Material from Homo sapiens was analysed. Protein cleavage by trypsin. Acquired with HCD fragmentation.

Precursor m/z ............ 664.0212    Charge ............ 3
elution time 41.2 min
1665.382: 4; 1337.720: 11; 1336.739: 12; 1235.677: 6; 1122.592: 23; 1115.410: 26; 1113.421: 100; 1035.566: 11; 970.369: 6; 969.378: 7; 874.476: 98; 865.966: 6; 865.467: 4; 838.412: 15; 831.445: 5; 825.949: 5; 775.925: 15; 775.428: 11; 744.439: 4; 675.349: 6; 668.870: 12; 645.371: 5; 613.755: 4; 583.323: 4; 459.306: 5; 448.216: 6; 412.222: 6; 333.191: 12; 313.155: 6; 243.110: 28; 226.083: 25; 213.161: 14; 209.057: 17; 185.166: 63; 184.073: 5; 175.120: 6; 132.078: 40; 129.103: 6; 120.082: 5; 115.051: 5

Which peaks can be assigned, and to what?
459.31 is y4, 645.37 is y6, 744.44 is y7, 1035.57 is y10, 1122.59 is y11, 1235.68 is y12, 1336.74 is y13, 668.87 is y13++, 775.43 is y15++, 825.95 is y16++, 874.48 is y17++, 583.32 is y17+++, 243.11 is b2, 129.10 is y1-H2O, 865.47 is y17-H2O++, 865.97 is y17-NH3++, 226.08 is b2-NH3, 313.16 is internal PTN, 412.22 is internal PTNV, 120.08 is Imm-F, 775.93 is y15++ iso1

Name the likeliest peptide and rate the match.
NQPTNVTLSSGFVADRGVK - 99%